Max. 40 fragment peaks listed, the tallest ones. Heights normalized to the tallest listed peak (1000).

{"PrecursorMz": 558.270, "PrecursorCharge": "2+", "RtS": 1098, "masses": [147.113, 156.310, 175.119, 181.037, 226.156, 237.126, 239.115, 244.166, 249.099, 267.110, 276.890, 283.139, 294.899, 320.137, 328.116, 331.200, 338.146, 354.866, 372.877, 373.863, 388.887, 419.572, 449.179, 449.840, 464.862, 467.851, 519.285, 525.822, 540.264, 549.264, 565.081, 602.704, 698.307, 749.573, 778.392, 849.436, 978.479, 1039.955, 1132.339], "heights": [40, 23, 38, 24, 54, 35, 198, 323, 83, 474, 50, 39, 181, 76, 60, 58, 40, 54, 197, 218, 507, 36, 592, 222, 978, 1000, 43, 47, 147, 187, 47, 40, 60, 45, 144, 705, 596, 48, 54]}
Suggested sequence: HEATSATSSPK [high, 99%]
Modified residues: none
Monoisotopic mass: 1114.5255 Da
Matched intensity: 40%
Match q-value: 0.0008
Measured neutral mass: 1114.525 Da
Stretches of unproven order: T4-A6
Fragment matches:
147.113: y1
226.156: y2-H2O
239.115: a2
244.166: y2
249.099: b2-H2O
267.110: b2
320.137: b3-H2O
331.200: y3
338.146: b3
519.285: y5
549.264: prec-H2O²⁺
698.307: b7
778.392: y8
849.436: y9
978.479: y10

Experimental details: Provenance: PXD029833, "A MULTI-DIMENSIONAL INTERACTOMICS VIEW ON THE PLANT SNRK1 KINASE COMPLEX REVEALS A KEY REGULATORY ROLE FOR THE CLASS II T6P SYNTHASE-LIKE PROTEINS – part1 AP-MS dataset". The sample under study is from Arabidopsis thaliana. Protein digestion was performed with trypsin.